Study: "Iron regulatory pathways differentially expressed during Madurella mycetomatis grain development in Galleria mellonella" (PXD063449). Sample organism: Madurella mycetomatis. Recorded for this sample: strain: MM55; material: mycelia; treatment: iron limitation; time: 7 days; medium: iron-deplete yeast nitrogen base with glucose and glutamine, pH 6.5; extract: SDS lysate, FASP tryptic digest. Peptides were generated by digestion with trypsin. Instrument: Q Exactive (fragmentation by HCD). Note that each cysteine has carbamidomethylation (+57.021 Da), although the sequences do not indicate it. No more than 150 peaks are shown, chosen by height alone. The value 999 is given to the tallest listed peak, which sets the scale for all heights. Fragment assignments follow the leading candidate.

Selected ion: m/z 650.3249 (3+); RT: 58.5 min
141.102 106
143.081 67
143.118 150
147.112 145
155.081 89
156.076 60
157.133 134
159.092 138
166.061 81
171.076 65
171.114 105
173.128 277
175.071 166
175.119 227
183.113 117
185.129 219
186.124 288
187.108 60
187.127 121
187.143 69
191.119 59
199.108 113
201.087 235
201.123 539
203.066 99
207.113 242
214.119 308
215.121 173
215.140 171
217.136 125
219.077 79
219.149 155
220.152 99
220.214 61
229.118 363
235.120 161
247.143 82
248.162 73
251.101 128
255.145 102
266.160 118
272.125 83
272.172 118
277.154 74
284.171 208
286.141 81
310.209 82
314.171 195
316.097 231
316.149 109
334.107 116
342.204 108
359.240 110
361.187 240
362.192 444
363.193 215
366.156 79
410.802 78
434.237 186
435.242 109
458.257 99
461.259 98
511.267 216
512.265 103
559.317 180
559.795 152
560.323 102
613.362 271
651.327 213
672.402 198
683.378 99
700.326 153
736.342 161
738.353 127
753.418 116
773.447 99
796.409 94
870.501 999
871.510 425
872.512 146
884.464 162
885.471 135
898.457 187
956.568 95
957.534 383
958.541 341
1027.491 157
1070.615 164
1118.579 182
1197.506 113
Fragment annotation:
* 147.112 = y1 +K
* 284.171 = y2 +H
* 753.418 = y7
* 884.464 = y8 +M
* 511.267 = y9²⁺ +H
* 1118.579 = y10 +P
* 559.795 = y10²⁺
* 203.066 = b2 +DS
* 334.107 = b3 +M
* 266.160 = y2-H2O
* 316.097 = b3-H2O
* 175.071 = a2
* 885.471 = y8+i
Proposed peptide: DSMLAEIAPHMAEIGVHK (prob. 0.90)
Elemental formula: C84H137N23O26S2 | Monoisotopic mass: 1947.9547 Da | Share of listed intensity explained: 14% | Protein match: Protein JSN1 (MMYC01_209176, A0A175VTW1) | Location: 698-715 | Organism: Madurella mycetomatis | Residues whose order the peaks leave open: D1-S2, L4-A8, A12-V16